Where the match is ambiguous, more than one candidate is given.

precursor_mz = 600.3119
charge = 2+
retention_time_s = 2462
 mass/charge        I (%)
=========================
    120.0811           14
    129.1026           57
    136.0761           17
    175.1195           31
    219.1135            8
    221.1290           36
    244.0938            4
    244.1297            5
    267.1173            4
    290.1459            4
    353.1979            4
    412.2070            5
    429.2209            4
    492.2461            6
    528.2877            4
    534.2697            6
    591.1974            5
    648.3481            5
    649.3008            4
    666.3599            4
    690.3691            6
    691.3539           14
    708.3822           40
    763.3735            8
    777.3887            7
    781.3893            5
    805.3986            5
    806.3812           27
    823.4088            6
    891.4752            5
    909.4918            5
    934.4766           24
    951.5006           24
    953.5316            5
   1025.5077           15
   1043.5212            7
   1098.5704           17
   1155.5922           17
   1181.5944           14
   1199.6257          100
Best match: TFKDYVRDR
Conf.: confident
Modifications: none
Calculated mass: 1198.6095 Da
Intensity explained: 71%
Backbone bonds with an ion: 6 of 8
From protein: Protein C-ets-1 (ETS1, P14921)
Protein positions: 303-311
Organism: Homo sapiens
Measured neutral mass: 1198.609 Da
Order not fixed by the main ion series: Y5-R7
Interpreted peaks: y1 175.1195 | y2 290.1459 | y5 708.3822 | y6 823.4088 | y6^2+ 412.2070 | y7 951.5006 | y8 1098.5704 | b4 492.2461 | b8 1025.5077 | y3-NH3 429.2209 | y4-NH3 528.2877 | y5-H2O 690.3691 | y5-NH3 691.3539 | y6-H2O 805.3986 | y6-NH3 806.3812 | y7-NH3 934.4766 | a2 221.1290 | prec 1199.6257 | internal KD 244.1297 | internal DYVR 534.2697 | imm F 120.0811 | imm Y 136.0761

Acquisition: Sample: Homo sapiens. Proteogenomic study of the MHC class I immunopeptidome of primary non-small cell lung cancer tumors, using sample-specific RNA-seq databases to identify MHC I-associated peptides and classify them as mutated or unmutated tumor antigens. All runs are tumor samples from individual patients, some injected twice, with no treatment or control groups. Recorded for this sample: material: lung tumor tissue; clinical group: non-small cell lung carcinoma; extract: MHC class I immunoprecipitation (W6/32), eluted peptides. No protease step here; the peptides were measured undigested. MS instrument: orbitrap.